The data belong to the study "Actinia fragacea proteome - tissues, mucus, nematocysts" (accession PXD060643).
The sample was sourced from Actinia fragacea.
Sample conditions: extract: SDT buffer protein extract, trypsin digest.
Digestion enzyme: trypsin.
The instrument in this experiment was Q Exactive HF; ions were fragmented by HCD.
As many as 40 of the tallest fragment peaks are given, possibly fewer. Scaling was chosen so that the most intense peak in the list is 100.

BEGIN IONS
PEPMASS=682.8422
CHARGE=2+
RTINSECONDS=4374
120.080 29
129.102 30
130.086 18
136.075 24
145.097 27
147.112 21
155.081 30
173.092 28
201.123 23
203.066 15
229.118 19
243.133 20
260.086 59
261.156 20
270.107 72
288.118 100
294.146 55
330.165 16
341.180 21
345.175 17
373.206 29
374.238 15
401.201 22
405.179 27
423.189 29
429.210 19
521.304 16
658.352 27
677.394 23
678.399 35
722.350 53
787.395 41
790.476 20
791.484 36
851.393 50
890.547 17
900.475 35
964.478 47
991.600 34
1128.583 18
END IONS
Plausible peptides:
1. ATDLLEWIEM(+15.99)K, 99%
Elemental formula: C61H97N13O20S
Calculated monoisotopic mass: 1363.6694 Da
Precursor mass error: +0.4 ppm
Explained intensity: 69%
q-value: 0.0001
Source protein: Spectrin beta chain (LOC116290061, A0A6P8HCV3)
Peak labels: y1-H2O (129.102) | y1-NH3 (130.086) | a2 (145.097) | y1 (147.112) | b2-H2O (155.081) | b2 (173.092) | internal DL-CO (201.123) | internal DL (229.118) | internal LE (243.133) | b3-H2O (270.107) | b3 (288.118) | y2 (294.146) | internal TDL (330.165) | a4 (373.206) | b4 (401.201) | y3-H2O (405.179) | y3 (423.189) | internal LEW (429.210) | y5-CH4SO (658.352) | y5 (722.350) | y6-CH4SO (787.395) | y6 (851.393) | y7-CH4SO (900.475) | y7 (964.478) | y9-CH4SO (1128.583)